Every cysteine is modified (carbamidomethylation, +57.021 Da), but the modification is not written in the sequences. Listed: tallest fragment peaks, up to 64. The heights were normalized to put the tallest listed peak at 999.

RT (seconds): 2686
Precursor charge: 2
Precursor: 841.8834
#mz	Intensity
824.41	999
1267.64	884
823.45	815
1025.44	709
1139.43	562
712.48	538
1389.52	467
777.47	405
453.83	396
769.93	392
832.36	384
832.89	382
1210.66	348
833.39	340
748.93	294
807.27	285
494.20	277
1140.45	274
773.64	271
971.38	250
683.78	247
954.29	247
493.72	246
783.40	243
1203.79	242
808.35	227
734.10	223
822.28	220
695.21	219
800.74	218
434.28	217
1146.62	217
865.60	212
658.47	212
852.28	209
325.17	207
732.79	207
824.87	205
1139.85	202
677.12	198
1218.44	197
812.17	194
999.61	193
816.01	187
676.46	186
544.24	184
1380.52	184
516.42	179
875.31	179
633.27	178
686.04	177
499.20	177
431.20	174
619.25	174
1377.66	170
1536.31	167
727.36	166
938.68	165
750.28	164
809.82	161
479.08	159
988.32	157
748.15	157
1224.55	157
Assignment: AACIGANNQAAM(ox)SLM(ox)K - confident
Molecular formula: C66H115N21O24S3
Theoretical neutral mass: 1681.7586 Da
Error: -3.8 ppm
Intensity explained: 32%
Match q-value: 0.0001
Organism: Prymnesium parvum
Observed mass: 1681.752 Da
Residues whose order the peaks leave open: A1-C3, N8-Q9, A11-M12, S13-L14, M15-K16
Explained peaks: 494.20 = y4 | 544.24 = b6 | 658.47 = b7 | 695.21 = y6-NH3 | 712.48 = y6 | 783.40 = y7 | 832.89 = prec-H2O(2+) | 954.29 = b10-NH3 | 971.38 = b10 | 1025.44 = y9 | 1139.43 = y10 | 1210.66 = y11 | 1267.64 = y12 | 1380.52 = y13 | 1389.52 = b14

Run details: The sample was sourced from Prymnesium parvum. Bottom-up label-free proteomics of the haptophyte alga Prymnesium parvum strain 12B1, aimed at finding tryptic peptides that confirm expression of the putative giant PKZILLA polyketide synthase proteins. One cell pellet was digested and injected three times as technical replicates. Experimental condition: strain: 12B1; material: lyophilized cell pellet; extract: tryptic peptides (urea/SDS lysate). enzyme=trypsin. The instrument in this experiment was Orbitrap Fusion; ions were fragmented by CID. Low-resolution MS/MS; allow 0.5 m/z on fragment masses.